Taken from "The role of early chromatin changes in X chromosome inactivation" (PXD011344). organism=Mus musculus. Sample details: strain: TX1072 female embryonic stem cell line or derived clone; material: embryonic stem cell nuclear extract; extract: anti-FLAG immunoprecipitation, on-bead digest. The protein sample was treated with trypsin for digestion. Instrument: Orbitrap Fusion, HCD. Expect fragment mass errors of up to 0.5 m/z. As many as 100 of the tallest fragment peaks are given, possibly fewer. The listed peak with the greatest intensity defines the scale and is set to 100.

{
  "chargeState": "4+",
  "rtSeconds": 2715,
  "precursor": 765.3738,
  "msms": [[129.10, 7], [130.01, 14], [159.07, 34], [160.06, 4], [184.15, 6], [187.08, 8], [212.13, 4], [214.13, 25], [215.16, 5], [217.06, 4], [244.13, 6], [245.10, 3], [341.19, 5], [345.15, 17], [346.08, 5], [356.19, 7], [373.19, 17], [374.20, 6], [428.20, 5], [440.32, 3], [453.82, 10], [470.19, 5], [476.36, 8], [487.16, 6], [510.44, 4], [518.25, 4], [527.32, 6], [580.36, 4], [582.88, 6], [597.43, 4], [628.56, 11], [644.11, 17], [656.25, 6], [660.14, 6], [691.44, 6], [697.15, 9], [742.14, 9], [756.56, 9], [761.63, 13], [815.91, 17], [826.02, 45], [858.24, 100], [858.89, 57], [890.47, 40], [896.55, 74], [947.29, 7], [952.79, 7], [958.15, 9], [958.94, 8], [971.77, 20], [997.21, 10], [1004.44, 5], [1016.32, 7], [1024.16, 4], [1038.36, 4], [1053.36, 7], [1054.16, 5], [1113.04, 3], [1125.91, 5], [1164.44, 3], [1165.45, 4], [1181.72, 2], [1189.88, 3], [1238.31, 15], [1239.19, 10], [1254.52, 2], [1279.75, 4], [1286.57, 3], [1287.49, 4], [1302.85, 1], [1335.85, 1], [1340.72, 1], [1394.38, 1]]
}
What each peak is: 129.10 -> y1-H2O; 130.01 -> y1-NH3; 159.07 -> immonium W; 187.08 -> b2^2; 345.15 -> a2; 373.19 -> b2; 374.20 -> b2 iso1; 440.32 -> y3; 453.82 -> y7^2; 470.19 -> b3-NH3; 487.16 -> b3; 518.25 -> y8^2; 527.32 -> y4; 582.88 -> y9^2; 656.25 -> y5; 697.15 -> y11^2; 858.24 -> y21^3; 896.55 -> y22^3; 958.15 -> y23^3; 971.77 -> b23^3; 997.21 -> y16^2; 1164.44 -> y9; 1189.88 -> y19^2; 1238.31 -> y20^2; 1279.75 -> y10; 1286.57 -> y21^2
Sequences that fit: {"WWNPPQEKTIEEQLDEEHLESHRK": 0.99}
Chemical formula: C135H200N38O44; Calculated mass: 3057.4581 Da; Error: +2.6 ppm; Explained intensity: 49%; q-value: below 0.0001; Protein match: PALM2-AKAP2 fusion protein (Pakap, O54931); Protein's organism: Mus musculus; Precursor neutral mass: 3057.466 Da; Stretches of unproven order: Q6-K8, T9-Q13, H18-L19, H22-R23